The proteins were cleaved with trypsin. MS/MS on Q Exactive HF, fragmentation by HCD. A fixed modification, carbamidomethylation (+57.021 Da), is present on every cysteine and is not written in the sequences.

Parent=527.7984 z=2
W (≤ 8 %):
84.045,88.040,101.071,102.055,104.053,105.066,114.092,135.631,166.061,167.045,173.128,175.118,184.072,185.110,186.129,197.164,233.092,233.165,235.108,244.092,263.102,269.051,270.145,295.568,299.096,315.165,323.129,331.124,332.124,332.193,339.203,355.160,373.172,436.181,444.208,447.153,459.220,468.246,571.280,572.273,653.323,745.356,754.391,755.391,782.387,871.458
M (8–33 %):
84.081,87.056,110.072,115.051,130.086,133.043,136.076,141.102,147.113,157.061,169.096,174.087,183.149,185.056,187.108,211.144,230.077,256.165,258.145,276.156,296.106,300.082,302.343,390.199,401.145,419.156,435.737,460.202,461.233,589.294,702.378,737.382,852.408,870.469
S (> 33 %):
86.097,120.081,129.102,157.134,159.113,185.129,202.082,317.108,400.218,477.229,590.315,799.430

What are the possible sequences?
ALAPLQEGQK
P(correct): 0.99

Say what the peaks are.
[(147.113, "y_1"), (332.193, "y_3"), (461.233, "y_4"), (589.294, "y_5"), (702.378, "y_6"), (799.430, "y_7"), (400.218, "y_7 2+"), (870.469, "y_8"), (435.737, "y_8 2+"), (185.129, "b_2"), (256.165, "b_3"), (129.102, "y_1-H2O"), (130.086, "y_1-NH3"), (258.145, "y_2-NH3"), (315.165, "y_3-NH3"), (444.208, "y_4-NH3"), (571.280, "y_5-H2O"), (572.273, "y_5-NH3"), (157.134, "a_2"), (339.203, "int. PLQ"), (468.246, "int. PLQE"), (653.323, "int. PLQEGQ"), (84.045, "Imm-E-H2O"), (84.081, "Imm-K-NH3"), (86.097, "Imm-L/I"), (101.071, "Imm-Q"), (102.055, "Imm-E")]
Apparently also in the isolation window: SNDFLSNEK (2+, m/z 527.25): b_2 202.082, y_2 276.156, b_3 317.108, y_3 390.199, y_4 477.229, y_5 590.315, y_6 737.382, y_7 852.408